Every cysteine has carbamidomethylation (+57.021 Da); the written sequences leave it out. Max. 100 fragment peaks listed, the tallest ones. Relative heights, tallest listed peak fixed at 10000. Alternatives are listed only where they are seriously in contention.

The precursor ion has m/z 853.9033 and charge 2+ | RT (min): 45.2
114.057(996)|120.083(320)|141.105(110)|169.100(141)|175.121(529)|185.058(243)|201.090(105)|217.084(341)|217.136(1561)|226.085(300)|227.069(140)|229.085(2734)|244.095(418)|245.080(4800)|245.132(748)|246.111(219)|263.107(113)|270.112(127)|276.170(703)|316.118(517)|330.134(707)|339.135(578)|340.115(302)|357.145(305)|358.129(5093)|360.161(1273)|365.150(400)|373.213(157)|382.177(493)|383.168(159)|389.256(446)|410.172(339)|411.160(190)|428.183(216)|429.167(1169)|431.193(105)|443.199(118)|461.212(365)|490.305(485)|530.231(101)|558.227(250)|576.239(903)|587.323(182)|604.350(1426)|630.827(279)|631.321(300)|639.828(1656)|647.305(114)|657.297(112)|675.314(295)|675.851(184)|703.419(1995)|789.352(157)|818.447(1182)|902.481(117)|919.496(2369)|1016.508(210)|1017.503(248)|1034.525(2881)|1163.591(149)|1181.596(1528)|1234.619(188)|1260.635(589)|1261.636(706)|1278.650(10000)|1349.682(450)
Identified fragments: y1+ +R (175.121); y2+ +T (276.170); y3+ +L (389.256); y4+ +T (490.305); y5+ +N (604.350); y6+ +V (703.419); y7+ +D (818.447); y8+ +T (919.496); y9+ +D (1034.525); y10+ +F (1181.596); y11+ +P (1278.650); y11++ (639.828); y12+ +A (1349.682); y5-NH3+ (587.323); y9-H2O+ (1016.508); y9-NH3+ (1017.503); y10-H2O+ (1163.591); y11-H2O+ (1260.635); y11-H2O++ (630.827); y11-NH3++ (631.321); int. AP-CO (141.105); int. AP (169.100); int. DT (217.084); int. PF-CO (217.136); int. DQ (244.095); int. PF (245.132); int. FD (263.107); int. PFD (360.161); int. PFDT (461.212); int. PFDTD (576.239); F immonium (120.083); y11-H2O+ isotope (1261.636)
Top candidate: [Carbamyl]-ADQAPFDTDVNTLTR [90%]
Modifications: carbamylation on the N-terminus; Calculated mass: 1705.7907 Da; Bonds covered: 12 of 14; Source protein: Fructose-1,6-bisphosphatase 1 (FBP1, P09467); Location: 2-16; Protein's organism: Homo sapiens; Observed mass: 1705.792 Da; Order taken from the database: A1-Q3

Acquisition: The sample analysed here came from Homo sapiens. Proteins were subjected to digestion with trypsin. Ions fragmented via HCD.